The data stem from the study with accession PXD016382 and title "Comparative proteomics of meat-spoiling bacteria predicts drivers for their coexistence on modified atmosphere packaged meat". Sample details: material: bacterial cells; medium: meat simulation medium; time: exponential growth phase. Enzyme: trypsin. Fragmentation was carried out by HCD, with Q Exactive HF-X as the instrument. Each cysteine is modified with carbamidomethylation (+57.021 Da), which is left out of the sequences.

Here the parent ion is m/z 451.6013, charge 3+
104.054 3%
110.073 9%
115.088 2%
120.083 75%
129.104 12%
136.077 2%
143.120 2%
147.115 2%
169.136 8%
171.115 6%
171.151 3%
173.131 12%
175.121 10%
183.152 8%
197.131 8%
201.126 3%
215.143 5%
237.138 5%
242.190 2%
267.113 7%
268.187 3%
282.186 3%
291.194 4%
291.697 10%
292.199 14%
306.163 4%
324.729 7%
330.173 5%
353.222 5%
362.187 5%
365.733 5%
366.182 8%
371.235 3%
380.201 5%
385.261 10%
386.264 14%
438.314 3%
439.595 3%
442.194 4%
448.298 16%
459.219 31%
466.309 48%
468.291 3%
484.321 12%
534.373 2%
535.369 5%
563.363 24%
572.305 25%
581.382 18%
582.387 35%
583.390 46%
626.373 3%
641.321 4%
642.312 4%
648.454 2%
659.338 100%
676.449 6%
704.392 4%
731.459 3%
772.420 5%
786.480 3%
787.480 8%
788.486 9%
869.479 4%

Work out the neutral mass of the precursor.
1351.782 Da, i.e. (m/z − 1.00728) × 3.

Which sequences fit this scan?
ELKLPISIHM(+15.99)R - 98%

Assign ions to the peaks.
104.054,imm. M
110.073,imm. H
173.131,internal-IS-CO
175.121,y1
201.126,internal-IS
215.143,a2
242.190,internal-LK
282.186,b5-H2O²⁺
291.194,b5²⁺
330.173,y5²⁺
353.222,b3-H2O
371.235,b3
442.194,y3-NH3
459.219,y3
466.309,b4-H2O
484.321,b4
563.363,b5-H2O
572.305,y4
642.312,y5-NH3
659.338,y5
676.449,b6-H2O
772.420,y6
869.479,y7